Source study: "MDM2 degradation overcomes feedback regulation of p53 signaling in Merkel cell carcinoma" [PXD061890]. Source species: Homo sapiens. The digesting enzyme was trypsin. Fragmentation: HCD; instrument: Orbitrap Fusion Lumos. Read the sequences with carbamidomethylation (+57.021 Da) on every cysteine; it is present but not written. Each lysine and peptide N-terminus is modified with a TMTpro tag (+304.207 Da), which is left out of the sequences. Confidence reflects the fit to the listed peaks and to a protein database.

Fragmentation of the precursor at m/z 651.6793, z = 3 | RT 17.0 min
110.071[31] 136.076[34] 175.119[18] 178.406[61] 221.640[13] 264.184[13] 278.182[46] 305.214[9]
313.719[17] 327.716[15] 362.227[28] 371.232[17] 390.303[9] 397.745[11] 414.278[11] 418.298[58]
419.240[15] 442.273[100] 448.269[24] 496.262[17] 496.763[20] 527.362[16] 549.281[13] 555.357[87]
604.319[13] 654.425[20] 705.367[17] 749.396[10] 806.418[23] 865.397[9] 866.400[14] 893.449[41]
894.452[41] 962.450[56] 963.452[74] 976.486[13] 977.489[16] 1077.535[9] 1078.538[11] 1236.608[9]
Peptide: HLVSATM[+15.9949]SGVTTCLR
Confidence: 0.99
Mods: oxidation on M7
Monoisotopic mass: 1952.0144 Da
Matched intensity: 57%
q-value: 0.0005
Observed mass: 1952.016 Da
Peptide ends: one end was not made by the enzyme
Order not shown by the fragments: A5-M7, V10-T11, T12-L14
Matched peaks:
110.071[31](imm H) 136.076[34](?) 175.119[18](y1) 178.406[61](?) 221.640[13](b1^2+) 264.184[13](?) 278.182[46](b2^2+) 305.214[9](tag ion)
313.719[17](?) 327.716[15](b3^2+) 362.227[28](b4-H2O^2+) 371.232[17](b4^2+) 390.303[9](?) 397.745[11](b5-H2O^2+) 414.278[11](a1) 418.298[58](?)
419.240[15](?) 442.273[100](b1) 448.269[24](b6-H2O^2+) 496.262[17](?) 496.763[20](?) 527.362[16](a2) 549.281[13](y4) 555.357[87](b2)
604.319[13](?) 654.425[20](b3) 705.367[17](?) 749.396[10](y6) 806.418[23](y7) 865.397[9](?) 866.400[14](?) 893.449[41](y8)
894.452[41](y8 iso1) 962.450[56](?) 963.452[74](?) 976.486[13](y9-CH4SO) 977.489[16](?) 1077.535[9](y10-CH4SO) 1078.538[11](y10-CH4SO iso1) 1236.608[9](?)